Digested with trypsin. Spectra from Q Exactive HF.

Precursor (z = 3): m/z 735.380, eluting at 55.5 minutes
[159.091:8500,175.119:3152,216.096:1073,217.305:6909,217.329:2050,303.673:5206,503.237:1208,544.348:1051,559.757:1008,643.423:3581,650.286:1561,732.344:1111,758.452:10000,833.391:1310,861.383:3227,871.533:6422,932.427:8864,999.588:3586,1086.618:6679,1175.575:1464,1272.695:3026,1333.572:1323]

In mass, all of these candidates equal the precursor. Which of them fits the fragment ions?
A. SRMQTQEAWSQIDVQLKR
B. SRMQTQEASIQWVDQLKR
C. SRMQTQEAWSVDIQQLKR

Choose A, SRMQTQEAWSQIDVQLKR. Count the b and y ions that match: 14 for A, 8 for B and 10 for C.

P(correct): 99%
Matched peaks: y1 at 175.119 | y4 at 544.348 | y5 at 643.423 | y6 at 758.452 | y7 at 871.533 | y8 at 999.588 | y9 at 1086.618 | y10 at 1272.695 | b4 at 503.237 | b6 at 732.344 | b7 at 861.383 | b8 at 932.427 | b9^2+ at 559.757 | b11 at 1333.572 | a7 at 833.391 | internal-SQ at 216.096 | Imm-W at 159.091